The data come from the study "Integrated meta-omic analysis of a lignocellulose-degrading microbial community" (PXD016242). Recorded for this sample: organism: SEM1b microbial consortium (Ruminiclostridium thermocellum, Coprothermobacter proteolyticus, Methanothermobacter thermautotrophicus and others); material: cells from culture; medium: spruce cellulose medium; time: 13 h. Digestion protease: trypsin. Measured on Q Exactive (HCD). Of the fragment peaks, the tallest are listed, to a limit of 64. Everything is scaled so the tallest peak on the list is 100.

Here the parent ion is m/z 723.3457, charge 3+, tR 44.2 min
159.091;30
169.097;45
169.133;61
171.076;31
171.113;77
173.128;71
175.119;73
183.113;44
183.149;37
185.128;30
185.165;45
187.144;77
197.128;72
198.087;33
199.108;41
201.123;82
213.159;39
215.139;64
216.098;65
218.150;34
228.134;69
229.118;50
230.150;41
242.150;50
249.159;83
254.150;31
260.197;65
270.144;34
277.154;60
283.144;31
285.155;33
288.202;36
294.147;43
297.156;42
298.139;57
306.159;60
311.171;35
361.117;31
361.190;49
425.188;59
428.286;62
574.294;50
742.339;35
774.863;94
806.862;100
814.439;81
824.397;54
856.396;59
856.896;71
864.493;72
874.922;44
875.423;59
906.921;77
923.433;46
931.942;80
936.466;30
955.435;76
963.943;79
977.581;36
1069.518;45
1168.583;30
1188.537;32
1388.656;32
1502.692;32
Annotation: y2 at 294.147, y3 at 425.188, y12^2 at 742.339, y13^2 at 806.862, y14^2 at 856.396, y15^2 at 906.921, y16^2 at 963.943, b3 at 242.150, y2-64 at 230.150, y3-64 at 361.190, y13-64^2 at 774.863, y14-64^2 at 824.397, y15-64^2 at 874.922, y16-64^2 at 931.942, y16-17^2 at 955.435, y14^2 iso1 at 856.896, y15-64^2 iso1 at 875.423
ID: AGINTVEDLISRTEEDMM[Oxidation]K
How sure: moderate, 80%
Could also be: AGINTVEDLISRTEEDM[Oxidation]MK (very low, 5%)
The peaks do not settle the modification site.
Source protein: DNA-directed RNA polymerase subunit alpha (rpoA, A3DJK1); Neutral mass: 2167.015 Da